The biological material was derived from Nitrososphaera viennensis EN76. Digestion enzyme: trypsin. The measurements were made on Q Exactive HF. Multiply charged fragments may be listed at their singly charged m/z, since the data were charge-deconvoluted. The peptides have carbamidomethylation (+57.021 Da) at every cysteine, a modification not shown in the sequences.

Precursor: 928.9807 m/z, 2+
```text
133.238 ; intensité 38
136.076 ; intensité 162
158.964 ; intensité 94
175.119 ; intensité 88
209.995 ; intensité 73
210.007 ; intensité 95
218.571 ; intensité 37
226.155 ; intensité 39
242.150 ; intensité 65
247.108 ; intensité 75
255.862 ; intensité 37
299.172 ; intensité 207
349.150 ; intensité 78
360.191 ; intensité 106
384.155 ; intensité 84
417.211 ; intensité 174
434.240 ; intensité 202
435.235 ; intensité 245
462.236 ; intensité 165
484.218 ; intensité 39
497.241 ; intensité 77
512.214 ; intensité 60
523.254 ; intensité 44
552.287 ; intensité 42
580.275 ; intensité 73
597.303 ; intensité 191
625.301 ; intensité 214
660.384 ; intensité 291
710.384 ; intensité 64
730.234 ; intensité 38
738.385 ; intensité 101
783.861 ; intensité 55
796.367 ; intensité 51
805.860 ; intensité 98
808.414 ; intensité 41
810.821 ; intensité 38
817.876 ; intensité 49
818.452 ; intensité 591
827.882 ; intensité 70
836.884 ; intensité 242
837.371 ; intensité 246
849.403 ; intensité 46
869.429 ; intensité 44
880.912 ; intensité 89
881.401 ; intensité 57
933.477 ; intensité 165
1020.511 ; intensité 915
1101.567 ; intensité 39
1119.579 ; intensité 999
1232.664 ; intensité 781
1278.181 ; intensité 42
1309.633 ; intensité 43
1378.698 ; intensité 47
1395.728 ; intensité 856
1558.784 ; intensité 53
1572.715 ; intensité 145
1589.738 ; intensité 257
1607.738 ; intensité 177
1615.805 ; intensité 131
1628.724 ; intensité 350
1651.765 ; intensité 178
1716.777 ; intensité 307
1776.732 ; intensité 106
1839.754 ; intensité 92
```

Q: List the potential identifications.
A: GALGYYIVSDGTPKPYR - 0.99

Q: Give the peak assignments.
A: y1 175.119, y3 435.235, y5 660.384, y7 818.452, y8 933.477, y9 1020.511, y10 1119.579, y11 1232.664, y12 1395.728, y13 1558.784, y14 1615.805, y14++ 808.414, b3 242.150, b4 299.172, b5 462.236, b6 625.301, b7 738.385, y10-H2O 1101.567, y12-NH3 1378.698, a5 434.240, a6 597.303, a7 710.384, internal-PK 226.155, internal-GYY 384.155, internal-LGYY 497.241, immonium Y 136.076

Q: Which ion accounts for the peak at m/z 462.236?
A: At m/z 462.236: b5, corresponding to the first 5 residues (GALGY), charge 1+.

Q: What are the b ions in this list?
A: b3, b4, b5, b6 and b7.